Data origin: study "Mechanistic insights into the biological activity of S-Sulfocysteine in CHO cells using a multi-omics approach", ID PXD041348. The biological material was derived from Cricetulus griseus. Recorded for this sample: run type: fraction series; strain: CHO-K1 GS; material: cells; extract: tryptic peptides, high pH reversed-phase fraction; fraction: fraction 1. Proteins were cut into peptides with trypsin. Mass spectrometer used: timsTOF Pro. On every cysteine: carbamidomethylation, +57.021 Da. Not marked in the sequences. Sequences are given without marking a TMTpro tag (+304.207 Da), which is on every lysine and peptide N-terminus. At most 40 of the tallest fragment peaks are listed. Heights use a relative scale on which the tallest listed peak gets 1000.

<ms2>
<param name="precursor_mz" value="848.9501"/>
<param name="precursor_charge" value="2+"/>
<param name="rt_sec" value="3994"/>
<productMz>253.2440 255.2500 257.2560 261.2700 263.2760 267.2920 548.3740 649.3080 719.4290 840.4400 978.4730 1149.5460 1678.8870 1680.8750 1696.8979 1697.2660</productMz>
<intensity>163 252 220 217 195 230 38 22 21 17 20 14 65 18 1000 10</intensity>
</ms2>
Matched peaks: y2 = 548.3740; b3 = 649.3080; y4 = 719.4290; parent-NH3(2+) = 840.4400; b6 = 978.4730; b8 = 1149.5460; parent = 1696.8979
Leading candidate: NDDITDGNPK - 90%
Mods: only the fixed ones
Formula: C59[13C]14H119N15[15N]4O26
Theoretical neutral mass: 1695.8925 Da
Mass error: -4.0 ppm
Explained intensity: 45%
Bonds covered: 3 of 9
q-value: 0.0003
Precursor neutral mass: 1695.886 Da
Order taken from the database: N1-D3, I4-D6, G7-N8, P9-K10